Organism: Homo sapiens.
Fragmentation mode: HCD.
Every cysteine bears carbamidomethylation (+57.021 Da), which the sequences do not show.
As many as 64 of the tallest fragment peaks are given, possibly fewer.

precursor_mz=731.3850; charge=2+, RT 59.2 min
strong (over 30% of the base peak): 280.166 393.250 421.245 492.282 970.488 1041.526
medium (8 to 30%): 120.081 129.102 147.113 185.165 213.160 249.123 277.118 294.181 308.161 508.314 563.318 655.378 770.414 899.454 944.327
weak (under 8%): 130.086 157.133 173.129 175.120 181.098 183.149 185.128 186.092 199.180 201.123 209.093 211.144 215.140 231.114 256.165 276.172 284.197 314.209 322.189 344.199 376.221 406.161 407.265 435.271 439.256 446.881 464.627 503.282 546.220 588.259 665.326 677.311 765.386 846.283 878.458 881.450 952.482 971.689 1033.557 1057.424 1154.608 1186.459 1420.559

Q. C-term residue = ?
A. Residue: lysine (K).

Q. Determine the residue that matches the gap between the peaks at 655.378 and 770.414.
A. Delta = 115.036; match: aspartate (D) (residue mass 115.027).

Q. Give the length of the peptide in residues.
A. Its length is 13 residues.

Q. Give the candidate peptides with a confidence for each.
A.
1) [-17.0265]-QPVLAAEDFTIFK	99%

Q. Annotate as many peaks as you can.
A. immonium F (120.081) | y1-H2O (129.102) | y1-NH3 (130.086) | y1 (147.113) | internal LA-CO (157.133) | a2 (181.098) | internal LA (185.128) | internal VL-CO (185.165) | b2 (209.093) | internal VL (213.160) | internal TI (215.140) | internal FT-H2O (231.114) | internal FT (249.123) | internal LAA (256.165) | y2-H2O (276.172) | a3 (280.166) | internal VLA (284.197) | y2 (294.181) | b3 (308.161) | a4 (393.250) | y3 (407.265) | b4 (421.245) | b5 (492.282) | y4 (508.314) | b6 (563.318) | y5 (655.378) | y6 (770.414) | y7 (899.454) | y8-H2O (952.482) | y8 (970.488) | y9 (1041.526) | y10 (1154.608)

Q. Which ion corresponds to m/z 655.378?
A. Identity of m/z 655.378: y5 - the last 5 residues (FTIFK), charge 1+.

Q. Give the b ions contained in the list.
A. b2, b3, b4, b5 and b6.

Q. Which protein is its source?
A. Cilia- and flagella-associated protein 36 (CFAP36, Q96G28), residues 98 to 110.

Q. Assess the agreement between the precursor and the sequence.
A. +0.2 ppm, based on a calculated m/z of 731.3848.